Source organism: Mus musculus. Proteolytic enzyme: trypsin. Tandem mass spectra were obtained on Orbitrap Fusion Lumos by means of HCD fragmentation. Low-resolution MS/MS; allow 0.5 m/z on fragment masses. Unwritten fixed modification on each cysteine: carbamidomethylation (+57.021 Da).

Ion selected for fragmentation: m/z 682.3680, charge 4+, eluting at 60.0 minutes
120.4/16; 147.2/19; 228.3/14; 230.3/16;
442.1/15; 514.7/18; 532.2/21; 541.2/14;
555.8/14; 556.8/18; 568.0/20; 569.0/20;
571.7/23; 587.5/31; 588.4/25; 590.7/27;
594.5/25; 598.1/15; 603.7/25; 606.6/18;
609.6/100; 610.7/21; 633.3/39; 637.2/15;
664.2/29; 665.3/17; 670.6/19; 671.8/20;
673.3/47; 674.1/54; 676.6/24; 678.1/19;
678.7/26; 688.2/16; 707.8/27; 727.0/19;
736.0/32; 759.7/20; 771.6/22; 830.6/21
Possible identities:
1) TKEQASHLGGAVFSGAGNIAAATGLVK(+43.01)K: 85%
2) something else: 15%
Chemical formula: C118H196N36O38 | Mass error: -3.0 ppm | Explained intensity: 46% | Bonds covered: 11 of 27 | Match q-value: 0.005 | Protein match: Beta-synuclein (Sncb, Q91ZZ3) | Position in protein: 58-85 | Organism: Mus musculus | Order taken from the database: T1-K2, E3-V12, G17-I19, A22-T23, G24-K27
Peak identities: imm(F) 120.4, y1 147.2, b2 230.3, b11 2+ or b5-NH3 541.2, y5 587.5, b12 2+ 590.7, b19 3+ 609.6, b20 3+ 633.3, b13 2+ 664.2, y6-H2O 670.6, p-H2O 4+ 678.1, b14 2+ 707.8, b15 2+ 736.0, y7 759.7, b16 2+ 771.6, y8 830.6